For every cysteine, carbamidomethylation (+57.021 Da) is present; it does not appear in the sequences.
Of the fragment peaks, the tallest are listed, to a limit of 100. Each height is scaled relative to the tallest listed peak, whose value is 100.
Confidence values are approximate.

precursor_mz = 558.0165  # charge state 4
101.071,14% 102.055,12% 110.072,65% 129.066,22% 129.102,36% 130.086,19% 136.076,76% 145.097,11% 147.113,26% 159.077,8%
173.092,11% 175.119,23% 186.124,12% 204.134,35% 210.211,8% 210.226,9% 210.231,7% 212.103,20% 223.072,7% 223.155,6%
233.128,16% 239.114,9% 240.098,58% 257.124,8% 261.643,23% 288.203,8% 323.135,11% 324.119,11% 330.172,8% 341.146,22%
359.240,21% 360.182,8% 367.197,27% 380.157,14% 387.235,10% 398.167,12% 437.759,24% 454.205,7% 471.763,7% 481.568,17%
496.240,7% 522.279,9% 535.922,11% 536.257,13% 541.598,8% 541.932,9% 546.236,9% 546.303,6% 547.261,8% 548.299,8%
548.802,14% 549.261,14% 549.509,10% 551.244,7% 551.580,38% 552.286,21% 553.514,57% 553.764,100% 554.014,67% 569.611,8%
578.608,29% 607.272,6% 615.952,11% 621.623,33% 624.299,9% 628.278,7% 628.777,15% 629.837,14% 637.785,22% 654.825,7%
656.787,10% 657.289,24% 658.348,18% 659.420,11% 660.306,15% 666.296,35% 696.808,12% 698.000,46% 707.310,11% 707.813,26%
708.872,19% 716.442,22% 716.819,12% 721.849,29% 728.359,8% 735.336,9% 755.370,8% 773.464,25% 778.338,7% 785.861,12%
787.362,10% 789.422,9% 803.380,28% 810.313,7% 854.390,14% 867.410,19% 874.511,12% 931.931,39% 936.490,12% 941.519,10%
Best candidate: HIRDHTGREPNEYQEYGK
Match probability: 0.99
Also possible: none close
Modifications: none; Calculated mass: 2228.0359 Da; Backbone bonds with an ion: 12 of 17; Species: Homo sapiens; Order not fixed by the main ion series: R3-D4, G7-R8, E9-E12
Fragment matches:
- 101.071: imm. Q
- 102.055: imm. E
- 110.072: imm. H
- 129.102: y_1-H2O
- 130.086: y_1-NH3
- 136.076: imm. Y
- 147.113: y_1
- 159.077: int TG
- 186.124: y_2-H2O
- 204.134: y_2
- 212.103: int PN
- 223.155: a_2
- 239.114: int HT
- 261.643: b_4^2
- 323.135: int EPN-H2O
- 330.172: b_5^2
- 341.146: int EPN
- 367.197: y_3
- 481.568: b_12^3
- 496.240: y_4
- 522.279: b_4
- 535.922: b_13^3
- 536.257: b_13^3 M+1
- 553.514: p-H2O^4
- 553.764: p-NH3^4
- 554.014: p-NH3^4 M+1
- 578.608: b_14^3
- 607.272: y_5-NH3
- 621.623: b_15^3
- 624.299: y_5
- 628.777: y_10^2
- 660.306: y_16^3
- 698.000: y_17^3
- 721.849: b_12^2
- 735.336: y_12^2
- 785.861: y_13^2
- 787.362: y_6
- 803.380: b_13^2
- 854.390: y_14^2
- 867.410: b_14^2
- 931.931: b_15^2

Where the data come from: This sample is of Homo sapiens origin. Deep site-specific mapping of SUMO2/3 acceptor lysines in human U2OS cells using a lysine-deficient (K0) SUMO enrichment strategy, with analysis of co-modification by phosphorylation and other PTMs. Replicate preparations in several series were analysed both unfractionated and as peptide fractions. Recorded for this sample: strain: U2OS; material: cells; method: Q Exactive HF. The sample was digested using trypsin. Precursor fragmentation: HCD.